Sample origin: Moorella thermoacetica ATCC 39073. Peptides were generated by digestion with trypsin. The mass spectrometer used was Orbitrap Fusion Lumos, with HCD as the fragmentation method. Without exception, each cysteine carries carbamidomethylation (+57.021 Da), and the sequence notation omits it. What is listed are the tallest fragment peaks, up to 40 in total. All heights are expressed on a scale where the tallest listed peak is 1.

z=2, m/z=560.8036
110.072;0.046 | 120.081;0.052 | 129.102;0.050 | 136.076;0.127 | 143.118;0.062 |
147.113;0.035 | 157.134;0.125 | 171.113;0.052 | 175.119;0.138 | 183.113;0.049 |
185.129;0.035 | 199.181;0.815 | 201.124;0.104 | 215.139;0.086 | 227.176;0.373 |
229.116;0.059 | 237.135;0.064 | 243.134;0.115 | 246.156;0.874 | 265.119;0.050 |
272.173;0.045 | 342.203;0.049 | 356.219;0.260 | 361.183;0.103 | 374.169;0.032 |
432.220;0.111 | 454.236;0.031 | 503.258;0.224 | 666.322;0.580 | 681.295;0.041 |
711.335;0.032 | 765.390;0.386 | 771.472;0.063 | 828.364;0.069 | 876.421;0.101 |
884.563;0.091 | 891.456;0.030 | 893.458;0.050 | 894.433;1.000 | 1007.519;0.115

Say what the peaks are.
y1+ +R at 175.12, y2+ +A at 246.16, y3+ +N[Deamidated] at 361.18, y4+ +A at 432.22, y5+ +A at 503.26, y6+ +Y at 666.32, y7+ +V at 765.39, y8+ +E at 894.43, y9+ +I at 1007.52, b2+ +II at 227.18, b3+ +E at 356.22, y8-H2O+ at 876.42, a2+ at 199.18, EV-CO internal at 201.12, IE-CO internal at 215.14, EV internal at 229.12, IE internal at 243.13, IEV internal at 342.20, imm(Y) at 136.08

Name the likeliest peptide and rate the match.
IIEVYAAN[Deamidated]AR
Match confidence: confident, 99%
Not ruled out: none